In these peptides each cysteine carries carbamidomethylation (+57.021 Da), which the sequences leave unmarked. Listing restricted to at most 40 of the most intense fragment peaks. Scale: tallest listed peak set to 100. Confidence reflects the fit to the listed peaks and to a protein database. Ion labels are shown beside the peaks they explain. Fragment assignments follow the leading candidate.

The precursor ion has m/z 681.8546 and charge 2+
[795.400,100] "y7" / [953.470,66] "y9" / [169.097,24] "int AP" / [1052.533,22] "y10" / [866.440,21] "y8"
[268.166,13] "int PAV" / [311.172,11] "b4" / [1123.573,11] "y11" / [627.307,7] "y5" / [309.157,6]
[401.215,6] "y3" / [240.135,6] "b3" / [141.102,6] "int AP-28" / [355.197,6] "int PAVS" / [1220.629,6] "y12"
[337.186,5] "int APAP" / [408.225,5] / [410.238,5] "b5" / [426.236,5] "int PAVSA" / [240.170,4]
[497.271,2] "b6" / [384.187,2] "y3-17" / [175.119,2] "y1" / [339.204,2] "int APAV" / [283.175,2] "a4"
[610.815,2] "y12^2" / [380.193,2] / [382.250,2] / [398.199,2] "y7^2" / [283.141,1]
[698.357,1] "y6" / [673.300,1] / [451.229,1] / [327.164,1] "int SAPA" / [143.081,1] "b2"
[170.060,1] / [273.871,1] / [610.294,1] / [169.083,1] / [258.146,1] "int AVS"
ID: AAPAVSAPAPEPER (confidence 99%)
Formula: C59H95N17O20
Theoretical neutral mass: 1361.6939 Da
Bond coverage: 10 of 13
Protein's organism: Trichoplusia ni
Residues whose order the peaks leave open: P10-E11, P12-E13

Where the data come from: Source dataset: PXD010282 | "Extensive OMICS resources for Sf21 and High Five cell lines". Species listed for the study: Spodoptera frugiperda and Trichoplusia ni. Conditions of this sample: strain: High Five; material: cells; extract: tryptic peptides, high pH reversed-phase prefractionated; method: MaxQuant Andromeda peak list, HCD FTMS. Digestion of the proteins employed trypsin. Where isotope peaks gave a fragment's charge, it was converted to its singly charged m/z.